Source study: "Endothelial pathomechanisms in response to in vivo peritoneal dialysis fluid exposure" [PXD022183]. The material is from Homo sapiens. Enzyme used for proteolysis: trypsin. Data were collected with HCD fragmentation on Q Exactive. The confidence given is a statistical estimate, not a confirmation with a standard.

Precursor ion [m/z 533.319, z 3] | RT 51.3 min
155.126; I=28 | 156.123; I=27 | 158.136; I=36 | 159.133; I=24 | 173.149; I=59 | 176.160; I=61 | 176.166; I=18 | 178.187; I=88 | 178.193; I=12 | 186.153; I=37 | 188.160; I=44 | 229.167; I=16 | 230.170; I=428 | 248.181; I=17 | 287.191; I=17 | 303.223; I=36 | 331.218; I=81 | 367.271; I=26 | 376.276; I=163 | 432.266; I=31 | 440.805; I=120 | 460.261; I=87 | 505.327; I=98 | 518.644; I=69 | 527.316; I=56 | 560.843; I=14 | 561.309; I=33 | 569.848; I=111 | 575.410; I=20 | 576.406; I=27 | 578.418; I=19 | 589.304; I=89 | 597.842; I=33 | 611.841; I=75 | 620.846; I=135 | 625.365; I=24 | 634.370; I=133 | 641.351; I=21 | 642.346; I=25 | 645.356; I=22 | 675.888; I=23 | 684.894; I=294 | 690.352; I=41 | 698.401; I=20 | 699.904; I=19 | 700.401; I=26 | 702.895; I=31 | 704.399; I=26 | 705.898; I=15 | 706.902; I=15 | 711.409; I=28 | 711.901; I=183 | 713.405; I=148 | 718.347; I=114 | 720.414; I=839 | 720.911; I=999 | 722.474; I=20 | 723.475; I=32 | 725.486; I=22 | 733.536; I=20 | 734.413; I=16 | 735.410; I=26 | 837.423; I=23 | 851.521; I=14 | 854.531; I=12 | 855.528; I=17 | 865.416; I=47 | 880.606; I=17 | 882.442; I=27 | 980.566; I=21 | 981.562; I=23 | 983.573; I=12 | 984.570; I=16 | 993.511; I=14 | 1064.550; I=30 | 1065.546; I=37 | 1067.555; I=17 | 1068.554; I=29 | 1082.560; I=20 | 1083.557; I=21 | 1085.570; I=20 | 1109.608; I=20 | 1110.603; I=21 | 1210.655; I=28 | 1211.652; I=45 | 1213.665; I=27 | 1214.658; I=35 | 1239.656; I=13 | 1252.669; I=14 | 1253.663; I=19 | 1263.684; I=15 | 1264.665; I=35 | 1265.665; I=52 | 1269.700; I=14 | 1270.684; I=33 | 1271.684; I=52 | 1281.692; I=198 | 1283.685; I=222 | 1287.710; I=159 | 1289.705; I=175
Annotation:
376.276	y1
733.536	y2
367.271	y2^2
880.606	y3
440.805	y3^2
505.327	y4^2
569.848	y5^2
634.370	y6^2
331.218	b1
460.261	b2
589.304	b3
718.347	b4
865.416	b5
611.841	b6^2
560.843	y5-H2O^2
625.365	y6-H2O^2
303.223	a1
432.266	a2
561.309	a3
690.352	a4
837.423	a5
527.316	p-H2O^3
230.170	intact tag
Best candidate: (tmt)-TEEEFK(tmt)K(tmt) (0.99)
Modifications: a TMT 6/10/11-plex tag on the N-terminus, a TMT 6/10/11-plex tag on K6 and a TMT 6/10/11-plex tag on K7
Calculated mass: 1596.9332 Da
Bond coverage: 6 of 6
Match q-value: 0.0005
Observed mass: 1596.935 Da